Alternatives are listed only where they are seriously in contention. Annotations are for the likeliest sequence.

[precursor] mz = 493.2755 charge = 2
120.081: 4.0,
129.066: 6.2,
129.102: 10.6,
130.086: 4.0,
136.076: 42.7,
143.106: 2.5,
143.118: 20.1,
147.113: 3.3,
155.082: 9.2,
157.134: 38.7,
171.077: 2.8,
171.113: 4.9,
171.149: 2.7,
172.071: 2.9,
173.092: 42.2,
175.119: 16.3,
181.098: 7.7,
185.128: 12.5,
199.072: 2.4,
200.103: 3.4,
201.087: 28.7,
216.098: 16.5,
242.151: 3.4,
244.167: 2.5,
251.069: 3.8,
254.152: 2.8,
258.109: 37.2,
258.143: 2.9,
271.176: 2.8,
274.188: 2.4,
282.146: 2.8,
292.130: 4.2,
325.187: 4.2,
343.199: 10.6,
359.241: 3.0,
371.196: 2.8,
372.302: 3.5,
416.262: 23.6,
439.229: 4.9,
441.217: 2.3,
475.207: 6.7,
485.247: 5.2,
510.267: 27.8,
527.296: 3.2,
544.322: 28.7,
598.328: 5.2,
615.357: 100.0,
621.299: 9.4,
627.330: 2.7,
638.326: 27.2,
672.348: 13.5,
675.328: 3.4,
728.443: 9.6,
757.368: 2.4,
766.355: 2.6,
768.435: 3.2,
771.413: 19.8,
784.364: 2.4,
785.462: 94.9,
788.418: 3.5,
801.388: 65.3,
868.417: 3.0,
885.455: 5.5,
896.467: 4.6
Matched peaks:
- 175.119: y1
- 359.241: y3
- 416.262: y4
- 544.322: y5
- 615.357: y6
- 728.443: y7
- 785.462: y8
- 201.087: b2
- 258.109: b3
- 371.196: b4
- 271.176: y2-NH3
- 527.296: y5-NH3
- 598.328: y6-NH3
- 768.435: y8-NH3
- 173.092: a2
- 343.199: a4
- 129.066: GA internal
- 143.118: GI-CO internal
- 157.134: IA-CO internal
- 171.113: GI internal
- 185.128: IA internal
- 200.103: AQ internal
- 242.151: GIA internal
Possible sequences:
1) AQ(+0.98)GIAQGAIR: very strong, 98%
Mods: deamidation on Q2; Elemental formula: C41H72N14O14; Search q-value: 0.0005; Neutral mass: 984.536 Da; Residues the ladder does not order: A1-Q2, A8-I9

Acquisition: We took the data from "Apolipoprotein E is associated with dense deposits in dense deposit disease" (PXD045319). The sample analysed here came from Homo sapiens. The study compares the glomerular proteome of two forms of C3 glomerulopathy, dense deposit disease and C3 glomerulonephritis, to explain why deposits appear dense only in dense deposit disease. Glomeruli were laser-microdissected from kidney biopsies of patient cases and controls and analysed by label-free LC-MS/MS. Experimental condition: material: laser-microdissected glomeruli (FFPE kidney biopsy). Protein digestion was performed with trypsin.